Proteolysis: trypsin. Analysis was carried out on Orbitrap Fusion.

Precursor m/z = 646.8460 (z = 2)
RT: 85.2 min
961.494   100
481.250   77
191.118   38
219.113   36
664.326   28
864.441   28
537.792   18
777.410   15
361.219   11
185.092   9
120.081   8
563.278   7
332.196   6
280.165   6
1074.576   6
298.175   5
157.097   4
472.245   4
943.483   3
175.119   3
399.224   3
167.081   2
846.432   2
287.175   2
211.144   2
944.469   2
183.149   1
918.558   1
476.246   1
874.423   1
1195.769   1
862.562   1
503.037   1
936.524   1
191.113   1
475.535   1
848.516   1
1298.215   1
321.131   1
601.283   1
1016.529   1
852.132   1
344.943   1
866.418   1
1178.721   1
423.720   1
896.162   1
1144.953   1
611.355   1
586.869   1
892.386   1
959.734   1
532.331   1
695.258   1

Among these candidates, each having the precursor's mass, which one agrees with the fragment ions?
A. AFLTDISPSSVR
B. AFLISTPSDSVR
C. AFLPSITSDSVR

C, namely AFLPSITSDSVR.

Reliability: confident
Peaks accounted for: [(175.119, "y1"), (361.219, "y3"), (476.246, "y4"), (563.278, "y5"), (664.326, "y6"), (777.410, "y7"), (864.441, "y8"), (961.494, "y9"), (481.250, "y9²⁺"), (1074.576, "y10"), (537.792, "y10²⁺"), (219.113, "b2"), (332.196, "b3"), (846.432, "y8-H2O"), (423.720, "y8-H2O²⁺"), (943.483, "y9-H2O"), (944.469, "y9-NH3"), (472.245, "y9-H2O²⁺"), (611.355, "b6-H2O"), (191.118, "a2"), (157.097, "internal PS-CO"), (167.081, "internal PS-H2O"), (183.149, "internal LP-CO"), (185.092, "internal PS"), (211.144, "internal LP"), (280.165, "internal LPS-H2O"), (298.175, "internal LPS"), (399.224, "internal PSIT"), (601.283, "internal PSITSD"), (120.081, "imm. F")]